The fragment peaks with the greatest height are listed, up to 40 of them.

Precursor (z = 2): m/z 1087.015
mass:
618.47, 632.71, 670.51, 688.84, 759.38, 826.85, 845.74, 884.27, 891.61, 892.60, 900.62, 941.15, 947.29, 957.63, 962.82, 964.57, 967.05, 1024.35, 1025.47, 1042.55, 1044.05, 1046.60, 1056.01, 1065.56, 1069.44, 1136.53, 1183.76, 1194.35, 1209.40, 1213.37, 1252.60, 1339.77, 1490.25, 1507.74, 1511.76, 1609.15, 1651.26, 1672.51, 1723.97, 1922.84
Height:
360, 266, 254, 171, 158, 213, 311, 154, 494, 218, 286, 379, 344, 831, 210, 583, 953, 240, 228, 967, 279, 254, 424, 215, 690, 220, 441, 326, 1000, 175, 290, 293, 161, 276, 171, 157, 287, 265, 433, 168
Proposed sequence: FLIQC(cam)DWTM(ox)AGQQQGVFK
Confidence in the match: probable, 90%
Other candidates: none
Molecular formula: C97H145N25O28S2
Theoretical neutral mass: 2172.0132 Da
Share of listed intensity explained: 18%
Bond coverage: 6 of 17
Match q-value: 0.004
Organism: Homo sapiens
Assignments:
891.61: y8
962.82: y9 +A
1511.76: y13
900.62: y15^2 +QC(cam)
1339.77: b11
1723.97: b14 +QQQ
759.38: b6-18
1046.60: b8-18
892.60: y8 M+1

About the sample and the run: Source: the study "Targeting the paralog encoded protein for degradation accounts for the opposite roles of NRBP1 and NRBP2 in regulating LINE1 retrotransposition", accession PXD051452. The sample material stems from Homo sapiens. Sample details: strain: MCF-7; material: cells; extract: immunoprecipitate, in-gel trypsin digest. The protein sample was treated with trypsin for digestion. The fragment scans are low resolution (about ±0.5 m/z).